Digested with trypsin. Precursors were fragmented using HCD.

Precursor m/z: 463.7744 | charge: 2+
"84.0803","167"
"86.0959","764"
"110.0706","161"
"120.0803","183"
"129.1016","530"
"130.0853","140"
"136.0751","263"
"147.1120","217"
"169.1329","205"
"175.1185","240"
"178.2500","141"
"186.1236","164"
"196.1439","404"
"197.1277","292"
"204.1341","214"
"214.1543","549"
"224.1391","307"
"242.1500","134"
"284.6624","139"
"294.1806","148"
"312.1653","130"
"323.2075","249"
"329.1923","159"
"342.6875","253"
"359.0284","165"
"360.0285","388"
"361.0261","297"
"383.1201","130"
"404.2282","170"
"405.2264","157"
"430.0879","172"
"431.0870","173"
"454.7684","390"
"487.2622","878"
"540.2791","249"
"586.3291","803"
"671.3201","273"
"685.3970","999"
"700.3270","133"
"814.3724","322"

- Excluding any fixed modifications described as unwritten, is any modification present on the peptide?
  No, there is none to report.

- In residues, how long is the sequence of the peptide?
  Residue count: 9.

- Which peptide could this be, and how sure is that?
  QIVVGTPGR
How sure: 0.99

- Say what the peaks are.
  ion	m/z
L/I immonium	86.0959
y1	175.1185
a2	214.1543
b2-H2O	224.1391
b2	242.1500
y6-H2O(2+)	284.6624
y3-NH3	312.1653
b3-H2O	323.2075
y3	329.1923
precursor-H2O(2+)	454.7684
y5	487.2622
y6	586.3291
y7	685.3970